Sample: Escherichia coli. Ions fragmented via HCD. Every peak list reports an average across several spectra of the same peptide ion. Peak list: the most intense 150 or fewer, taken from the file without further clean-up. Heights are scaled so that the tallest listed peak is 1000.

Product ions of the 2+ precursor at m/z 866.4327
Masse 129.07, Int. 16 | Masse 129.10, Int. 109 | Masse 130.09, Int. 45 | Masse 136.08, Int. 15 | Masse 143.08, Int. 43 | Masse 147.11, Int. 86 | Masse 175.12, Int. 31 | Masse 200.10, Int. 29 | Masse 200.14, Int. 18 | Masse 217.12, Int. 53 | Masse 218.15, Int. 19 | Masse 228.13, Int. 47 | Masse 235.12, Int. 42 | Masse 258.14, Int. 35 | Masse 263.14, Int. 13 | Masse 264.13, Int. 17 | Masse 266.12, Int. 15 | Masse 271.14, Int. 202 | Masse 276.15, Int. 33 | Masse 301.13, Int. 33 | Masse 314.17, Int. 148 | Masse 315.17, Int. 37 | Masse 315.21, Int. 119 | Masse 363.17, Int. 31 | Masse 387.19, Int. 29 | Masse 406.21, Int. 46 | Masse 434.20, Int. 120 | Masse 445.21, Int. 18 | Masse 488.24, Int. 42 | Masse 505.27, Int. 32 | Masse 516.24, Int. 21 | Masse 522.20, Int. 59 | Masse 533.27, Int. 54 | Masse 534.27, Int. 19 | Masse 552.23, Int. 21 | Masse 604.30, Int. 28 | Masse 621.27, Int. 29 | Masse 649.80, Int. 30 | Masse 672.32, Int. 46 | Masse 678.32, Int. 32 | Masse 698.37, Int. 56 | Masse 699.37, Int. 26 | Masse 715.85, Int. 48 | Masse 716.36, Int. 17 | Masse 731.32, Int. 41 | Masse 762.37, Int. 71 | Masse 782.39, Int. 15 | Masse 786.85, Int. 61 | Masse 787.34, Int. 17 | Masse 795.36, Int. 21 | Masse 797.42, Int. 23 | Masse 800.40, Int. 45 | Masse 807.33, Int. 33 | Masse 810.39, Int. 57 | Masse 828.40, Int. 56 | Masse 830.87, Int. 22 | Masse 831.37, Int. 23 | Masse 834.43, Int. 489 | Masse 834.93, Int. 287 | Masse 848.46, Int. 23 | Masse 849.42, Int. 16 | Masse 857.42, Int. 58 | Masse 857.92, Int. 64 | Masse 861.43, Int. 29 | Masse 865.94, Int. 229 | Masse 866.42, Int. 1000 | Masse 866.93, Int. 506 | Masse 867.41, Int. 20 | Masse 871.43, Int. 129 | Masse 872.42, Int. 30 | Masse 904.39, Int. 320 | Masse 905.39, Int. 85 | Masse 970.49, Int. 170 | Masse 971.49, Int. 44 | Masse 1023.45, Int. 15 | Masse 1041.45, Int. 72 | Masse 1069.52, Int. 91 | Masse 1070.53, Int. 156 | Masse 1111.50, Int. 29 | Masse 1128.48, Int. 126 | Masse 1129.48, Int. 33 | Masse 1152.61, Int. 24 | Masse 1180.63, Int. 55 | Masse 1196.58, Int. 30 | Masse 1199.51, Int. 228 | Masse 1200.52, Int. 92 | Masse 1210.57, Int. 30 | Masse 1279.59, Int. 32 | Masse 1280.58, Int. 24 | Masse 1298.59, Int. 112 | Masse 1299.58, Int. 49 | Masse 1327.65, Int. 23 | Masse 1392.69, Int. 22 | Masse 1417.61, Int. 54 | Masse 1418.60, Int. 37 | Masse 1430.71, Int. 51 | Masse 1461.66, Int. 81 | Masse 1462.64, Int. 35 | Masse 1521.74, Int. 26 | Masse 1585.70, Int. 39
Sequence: LNVESRGDVPLM[+15.9949]EEK (almost certain)
Mods: oxidation on M12
Chemical formula: C72H122N20O27S
Monoisotopic mass: 1730.8509 Da
Bond coverage: 7 of 14
Stretches of unproven order: L1-N2, V3-D8, P10-L11
Ion assignments:
129.10 y1-H2O
130.09 y1-NH3
147.11 y1
200.14 a2
228.13 b2
258.14 y2-H2O
276.15 y2
387.19 y3-H2O
488.24 y4-CH4SO
552.23 y4
698.37 y6-CH4SO
699.37 y6-CH4SO iso1
762.37 y6
834.43 parent-CH4SO(2+)
834.93 parent-CH4SO(2+) iso1
857.42 parent-H2O(2+)
857.92 parent-H2O(2+) iso1
861.43 y7
866.42 parent(2+)
866.93 parent(2+) iso1
871.43 b8
872.42 b8 iso1
970.49 b9
971.49 b9 iso1
1180.63 b11
1327.65 b12
1521.74 b14-CH4SO